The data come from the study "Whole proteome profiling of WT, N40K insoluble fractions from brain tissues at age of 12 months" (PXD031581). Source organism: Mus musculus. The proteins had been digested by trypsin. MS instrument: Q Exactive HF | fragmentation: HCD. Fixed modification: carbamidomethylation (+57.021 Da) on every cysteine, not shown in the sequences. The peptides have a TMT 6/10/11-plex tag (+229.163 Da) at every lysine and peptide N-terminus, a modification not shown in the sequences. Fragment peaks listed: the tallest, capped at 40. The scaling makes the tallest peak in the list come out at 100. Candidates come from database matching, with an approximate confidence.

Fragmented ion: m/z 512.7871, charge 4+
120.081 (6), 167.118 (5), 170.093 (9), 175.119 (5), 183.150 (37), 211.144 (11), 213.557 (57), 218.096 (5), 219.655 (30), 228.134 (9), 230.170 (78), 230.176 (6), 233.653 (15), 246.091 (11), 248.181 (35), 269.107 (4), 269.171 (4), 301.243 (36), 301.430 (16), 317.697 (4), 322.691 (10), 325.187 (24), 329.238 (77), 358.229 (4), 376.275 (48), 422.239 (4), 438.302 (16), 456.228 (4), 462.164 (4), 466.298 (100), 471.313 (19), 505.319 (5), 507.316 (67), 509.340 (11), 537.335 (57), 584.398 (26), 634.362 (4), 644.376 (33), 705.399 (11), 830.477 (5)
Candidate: VHAPPINMESVHMK
How sure: confident
Next best: none
Mods: only the fixed ones | Chemical formula: C85[13C]8H152N22[15N]2O23S2 | Theoretical neutral mass: 2047.1113 Da | Precursor mass error: +3.9 ppm | Backbone bonds with an ion: 8 of 13 | Protein match: Coatomer subunit delta (Arcn1, Q5XJY5) | Location: 264-277 | Measured neutral mass: 2047.119 Da
Peak annotations:
120.081 6 none
167.118 5 none
170.093 9 none
175.119 5 none
183.150 37 PI-CO internal
211.144 11 PI internal
213.557 57 none
218.096 5 NM-CO internal
219.655 30 none
228.134 9 IN internal
230.170 78 tag ion
230.176 6 none
233.653 15 b2++
246.091 11 NM internal
248.181 35 none
269.107 4 HM internal
269.171 4 b3++
301.243 36 a1
301.430 16 none
317.697 4 b4++
322.691 10 y3++
325.187 24 PIN internal
329.238 77 b1
358.229 4 none
376.275 48 y1
422.239 4 PPIN internal
438.302 16 a2
456.228 4 PINM internal
462.164 4 NMES internal
466.298 100 b2
471.313 19 none
505.319 5 none
507.316 67 y2
509.340 11 a3
537.335 57 b3
584.398 26 none
634.362 4 none
644.376 33 y3
705.399 11 none
830.477 5 y5